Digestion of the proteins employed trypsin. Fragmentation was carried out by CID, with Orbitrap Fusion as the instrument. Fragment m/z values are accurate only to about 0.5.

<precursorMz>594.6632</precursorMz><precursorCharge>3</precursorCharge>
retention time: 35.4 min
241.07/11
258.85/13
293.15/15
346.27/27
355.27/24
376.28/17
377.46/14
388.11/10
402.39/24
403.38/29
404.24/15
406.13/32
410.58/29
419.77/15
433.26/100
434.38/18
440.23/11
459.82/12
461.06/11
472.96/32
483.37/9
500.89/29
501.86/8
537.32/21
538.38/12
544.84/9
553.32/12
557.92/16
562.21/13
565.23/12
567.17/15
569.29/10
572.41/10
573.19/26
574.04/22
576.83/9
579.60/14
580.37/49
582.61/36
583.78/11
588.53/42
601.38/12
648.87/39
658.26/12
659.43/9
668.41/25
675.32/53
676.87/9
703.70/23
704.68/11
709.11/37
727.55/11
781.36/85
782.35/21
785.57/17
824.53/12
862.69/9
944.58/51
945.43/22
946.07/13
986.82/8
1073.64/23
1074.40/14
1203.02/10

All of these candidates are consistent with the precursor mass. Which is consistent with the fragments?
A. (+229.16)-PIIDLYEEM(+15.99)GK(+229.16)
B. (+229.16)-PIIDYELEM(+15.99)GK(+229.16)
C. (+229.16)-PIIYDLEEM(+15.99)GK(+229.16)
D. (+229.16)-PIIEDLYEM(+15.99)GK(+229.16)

Answer: A, (+229.16)-PIIDLYEEM(+15.99)GK(+229.16).

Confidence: 0.99
Ions assigned: y2 433.26, b5 781.36, b9^2+ 675.32, b6 944.58, y3 580.37, p-H2O^3+ 588.53, b6^2+ 472.96, b4 668.41, y4^2+ 355.27, b7 1073.64, b6 isotope 945.43, b7^2+ 537.32, b5 isotope 782.35, y2 isotope 434.38, y1 376.28, y7^2+ 557.92, y5^2+ 419.77, b3 553.32, b2 440.23